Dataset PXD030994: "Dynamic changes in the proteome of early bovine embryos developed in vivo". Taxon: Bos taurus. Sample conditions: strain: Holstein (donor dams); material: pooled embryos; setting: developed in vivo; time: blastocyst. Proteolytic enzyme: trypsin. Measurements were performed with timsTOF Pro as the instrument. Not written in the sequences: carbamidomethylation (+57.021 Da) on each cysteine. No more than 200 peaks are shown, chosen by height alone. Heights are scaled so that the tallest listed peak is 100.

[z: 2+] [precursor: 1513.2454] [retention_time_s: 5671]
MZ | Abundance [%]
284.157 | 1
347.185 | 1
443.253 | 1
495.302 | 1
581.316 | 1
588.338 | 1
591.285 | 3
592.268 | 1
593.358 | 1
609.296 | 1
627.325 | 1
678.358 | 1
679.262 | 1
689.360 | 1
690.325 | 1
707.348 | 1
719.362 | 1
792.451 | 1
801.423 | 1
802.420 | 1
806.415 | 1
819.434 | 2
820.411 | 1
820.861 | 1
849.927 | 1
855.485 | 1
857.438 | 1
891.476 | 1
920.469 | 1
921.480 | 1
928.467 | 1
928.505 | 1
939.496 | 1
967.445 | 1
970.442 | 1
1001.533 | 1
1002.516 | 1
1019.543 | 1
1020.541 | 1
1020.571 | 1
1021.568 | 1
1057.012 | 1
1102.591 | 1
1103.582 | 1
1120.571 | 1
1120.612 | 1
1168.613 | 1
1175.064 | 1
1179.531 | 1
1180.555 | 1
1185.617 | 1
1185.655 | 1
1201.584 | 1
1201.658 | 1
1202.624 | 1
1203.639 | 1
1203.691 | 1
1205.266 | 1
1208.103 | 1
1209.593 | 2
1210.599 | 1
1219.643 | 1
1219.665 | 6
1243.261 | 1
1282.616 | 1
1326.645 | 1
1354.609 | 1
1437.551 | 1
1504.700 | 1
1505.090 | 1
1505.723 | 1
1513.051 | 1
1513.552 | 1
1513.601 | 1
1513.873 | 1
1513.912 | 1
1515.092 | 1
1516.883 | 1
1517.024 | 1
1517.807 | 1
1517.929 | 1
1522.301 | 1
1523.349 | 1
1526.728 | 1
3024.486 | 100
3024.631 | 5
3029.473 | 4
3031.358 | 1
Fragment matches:
- y6, 689.360
- y8, 967.445
- y10, 1179.531
- y23(2+), 1282.616
- b5, 609.296
- b7, 819.434
- b8, 920.469
- b9, 1019.543
- b10, 1120.612
- b11, 1219.665
- b5-H2O, 591.285
- b5-NH3, 592.268
- b7-H2O, 801.423
- b7-NH3, 802.420
- b9-H2O, 1001.533
- b9-NH3, 1002.516
- b10-H2O, 1102.591
- b11-H2O, 1201.658
- b11-NH3, 1202.624
- b9+i, 1020.541
Assignment: LFNSFPITVTVPQEVSSPDFMENAVEK
Match confidence: possible
Observed mass: 3024.476 Da